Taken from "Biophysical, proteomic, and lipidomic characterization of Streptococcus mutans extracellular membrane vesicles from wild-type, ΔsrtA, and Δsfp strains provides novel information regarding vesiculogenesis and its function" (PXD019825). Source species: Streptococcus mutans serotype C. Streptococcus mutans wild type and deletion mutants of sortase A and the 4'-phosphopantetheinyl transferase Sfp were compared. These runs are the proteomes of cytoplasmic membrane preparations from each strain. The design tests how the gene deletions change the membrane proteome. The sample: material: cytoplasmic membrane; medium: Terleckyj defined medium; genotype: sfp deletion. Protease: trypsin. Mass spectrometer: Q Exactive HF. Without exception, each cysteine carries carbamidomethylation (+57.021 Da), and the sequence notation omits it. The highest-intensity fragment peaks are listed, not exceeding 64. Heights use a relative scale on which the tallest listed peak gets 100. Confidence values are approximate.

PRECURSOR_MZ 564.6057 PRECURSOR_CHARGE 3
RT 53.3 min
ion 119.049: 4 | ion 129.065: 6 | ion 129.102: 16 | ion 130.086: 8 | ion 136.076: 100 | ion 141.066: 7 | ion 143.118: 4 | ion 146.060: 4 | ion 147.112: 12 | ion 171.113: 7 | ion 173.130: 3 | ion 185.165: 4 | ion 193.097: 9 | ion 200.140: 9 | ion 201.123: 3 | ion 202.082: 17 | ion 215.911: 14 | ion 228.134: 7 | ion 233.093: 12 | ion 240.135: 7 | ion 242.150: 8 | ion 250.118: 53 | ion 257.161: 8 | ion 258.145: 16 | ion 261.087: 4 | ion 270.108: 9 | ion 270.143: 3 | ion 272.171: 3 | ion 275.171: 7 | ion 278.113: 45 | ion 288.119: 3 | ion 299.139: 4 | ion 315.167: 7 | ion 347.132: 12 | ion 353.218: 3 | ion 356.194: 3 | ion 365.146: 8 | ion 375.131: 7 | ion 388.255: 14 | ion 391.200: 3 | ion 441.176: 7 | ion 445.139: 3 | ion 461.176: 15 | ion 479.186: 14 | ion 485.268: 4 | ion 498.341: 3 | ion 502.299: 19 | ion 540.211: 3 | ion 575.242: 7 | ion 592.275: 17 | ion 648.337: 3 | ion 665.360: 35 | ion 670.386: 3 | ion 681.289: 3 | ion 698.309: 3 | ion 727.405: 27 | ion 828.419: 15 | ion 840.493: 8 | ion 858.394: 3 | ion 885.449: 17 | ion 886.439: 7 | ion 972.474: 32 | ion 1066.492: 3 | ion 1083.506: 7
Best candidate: NYSNLQSGYYNLQK, 99%
Precursor error: +0.1 ppm; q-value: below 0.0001; Source protein: Endolytic murein transglycosylase (mltG, A0AAX1K374); Protein's organism: Streptococcus mutans
What each peak is: 129.10 is y1-H2O, 130.09 is y1-NH3, 136.08 is imm. Y, 147.11 is y1, 200.14 is internal-NL-CO, 202.08 is internal-SN, 228.13 is internal-NL, 242.15 is internal-LQ, 250.12 is a2, 257.16 is y2-H2O, 258.15 is y2-NH3, 261.09 is b2-NH3, 275.17 is y2, 278.11 is b2, 315.17 is internal-SNL, 347.13 is b3-H2O, 356.19 is internal-NLQ, 365.15 is b3, 388.26 is y3, 391.20 is internal-YNL, 441.18 is internal-YYN, 461.18 is b4-H2O, 479.19 is b4, 485.27 is y4-NH3, 502.30 is y4, 575.24 is b5-NH3, 592.28 is b5, 648.34 is y5-NH3, 665.36 is y5, 828.42 is y6, 885.45 is y7, 972.47 is y8, 1083.51 is y9-NH3
Likely also present: GTEIGGDIIPR, charge 2, m/z 564.31; its peaks: 272.17 is y2, 288.12 is b3, 498.34 is y4, 670.39 is y6, 727.41 is y7, 840.49 is y8